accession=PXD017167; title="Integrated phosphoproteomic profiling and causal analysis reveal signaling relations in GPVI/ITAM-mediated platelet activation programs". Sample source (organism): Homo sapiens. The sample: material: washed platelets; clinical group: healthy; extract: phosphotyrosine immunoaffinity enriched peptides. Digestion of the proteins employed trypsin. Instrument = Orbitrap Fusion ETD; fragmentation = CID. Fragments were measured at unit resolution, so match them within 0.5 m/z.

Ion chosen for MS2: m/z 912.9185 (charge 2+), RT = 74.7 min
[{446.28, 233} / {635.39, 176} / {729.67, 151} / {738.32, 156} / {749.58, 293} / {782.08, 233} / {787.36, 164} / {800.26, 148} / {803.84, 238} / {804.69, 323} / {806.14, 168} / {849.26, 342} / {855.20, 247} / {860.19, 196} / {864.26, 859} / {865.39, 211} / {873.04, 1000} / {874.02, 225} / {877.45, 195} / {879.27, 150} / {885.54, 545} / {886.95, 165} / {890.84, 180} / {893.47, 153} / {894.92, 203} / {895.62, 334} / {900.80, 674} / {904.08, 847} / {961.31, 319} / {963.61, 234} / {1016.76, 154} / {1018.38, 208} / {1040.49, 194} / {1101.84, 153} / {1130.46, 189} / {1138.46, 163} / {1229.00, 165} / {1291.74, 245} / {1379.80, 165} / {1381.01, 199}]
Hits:
1. (tmt)-TDSTTEVIY(ph)EAMR [strong, 90%]
Modified residues: a TMT 6/10/11-plex tag on the N-terminus and phosphorylation on Y9 | Chemical formula: C71[13C]4H123N17[15N]O30PS | Error: +0.5 ppm | Backbone bonds with an ion: 3 of 12 | Protein match: DCC-interacting protein 13-beta (APPL2, Q8NEU8) | Organism: Homo sapiens | Order not shown by the fragments: T1-D2, S3-E6, I8-R13
Ions assigned:
- 961.31: y7
- 1379.80: y11
- 446.28: b2
- 864.26: b6
- 963.61: b7
- 904.08: prec-H2O 2+
- 865.39: b6 M+1